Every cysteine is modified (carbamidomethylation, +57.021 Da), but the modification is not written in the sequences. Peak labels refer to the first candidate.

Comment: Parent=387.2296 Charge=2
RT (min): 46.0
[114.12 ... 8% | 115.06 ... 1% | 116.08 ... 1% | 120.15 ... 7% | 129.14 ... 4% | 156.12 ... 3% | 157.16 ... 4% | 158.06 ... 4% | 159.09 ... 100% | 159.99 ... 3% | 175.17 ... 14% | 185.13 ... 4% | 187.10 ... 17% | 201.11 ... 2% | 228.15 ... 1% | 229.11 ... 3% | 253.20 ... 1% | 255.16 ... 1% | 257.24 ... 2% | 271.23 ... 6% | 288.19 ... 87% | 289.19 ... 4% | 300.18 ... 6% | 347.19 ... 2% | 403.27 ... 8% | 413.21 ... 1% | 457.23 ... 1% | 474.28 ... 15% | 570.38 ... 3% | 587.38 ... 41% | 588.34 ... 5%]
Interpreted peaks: {"175.17": "y1 +R", "288.19": "y2 +I", "403.27": "y3 +D", "474.28": "y4 +A", "587.38": "y5 +I", "187.10": "b2 +SV", "300.18": "b3 +I", "157.16": "y1-H2O", "271.23": "y2-NH3", "570.38": "y5-NH3", "159.09": "a2", "588.34": "y5 M+1"}
Peptide: SVIADIR (50%) or SVLADLR (50%)
Measured neutral mass: 772.445 Da

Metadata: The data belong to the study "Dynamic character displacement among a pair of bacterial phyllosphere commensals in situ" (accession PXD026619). Organisms in this study: Rhizobium sp. Leaf68 and Sphingomonas sp. Leaf257. Cleaved with trypsin. Fragmentation: HCD; instrument: Orbitrap Fusion. Fragment masses are of low resolution, good to about 0.5 m/z.